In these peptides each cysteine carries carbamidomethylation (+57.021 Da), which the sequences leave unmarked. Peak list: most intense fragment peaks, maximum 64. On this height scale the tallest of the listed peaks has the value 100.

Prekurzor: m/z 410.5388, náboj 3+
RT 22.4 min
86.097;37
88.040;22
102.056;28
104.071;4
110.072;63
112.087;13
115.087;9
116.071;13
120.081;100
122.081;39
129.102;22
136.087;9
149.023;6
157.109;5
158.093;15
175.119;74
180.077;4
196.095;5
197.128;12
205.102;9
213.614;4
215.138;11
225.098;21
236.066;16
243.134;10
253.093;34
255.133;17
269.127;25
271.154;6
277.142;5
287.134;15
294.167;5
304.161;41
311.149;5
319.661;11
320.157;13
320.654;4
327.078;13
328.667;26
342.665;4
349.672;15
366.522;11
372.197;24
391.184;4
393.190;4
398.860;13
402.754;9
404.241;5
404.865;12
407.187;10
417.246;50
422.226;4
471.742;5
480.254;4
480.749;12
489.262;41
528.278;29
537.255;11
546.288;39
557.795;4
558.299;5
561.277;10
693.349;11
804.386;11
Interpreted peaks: imm L/I 86.097 | a1 88.040 | imm E 102.056 | imm H 110.072 | imm R-NH3 112.087 | imm F 120.081 | y1-H2O 157.109 | y1-NH3 158.093 | y1 175.119 | b3-H2O(2+) 196.095 | b3(2+) 205.102 | internal EI-CO 215.138 | a2 225.098 | internal EI 243.134 | b2 253.093 | b4(2+) 269.127 | y2-NH3 287.134 | internal HR 294.167 | y2 304.161 | b5(2+) 342.665 | y8(3+) 372.197 | b3-H2O 391.184 | p-NH3(3+) 404.865 | b6(2+) 407.187 | y3 417.246 | internal HRQ 422.226 | y7-H2O(2+) 480.254 | y7-NH3(2+) 480.749 | y7(2+) 489.262 | y4-H2O 528.278 | b4 537.255 | y4 546.288 | y8(2+) 557.795 | y8(2+)+i 558.299 | internal RQFE 561.277 | y5 693.349 | y6-NH3 804.386
Sequence: DHRQFEIER (very high)
Mass error: -0.3 ppm | Bond coverage: 8 of 8 | Protein: Craniofacial development protein 1 (CFDP1, Q9UEE9) | Location: 282-290 | Measured neutral mass: 1228.595 Da | Order not fixed by the main ion series: none

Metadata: The material is from Homo sapiens. Sample details: method: Asp-N digestion; ptm analysed: phosphorylation. The spectra were recorded with HCD fragmentation.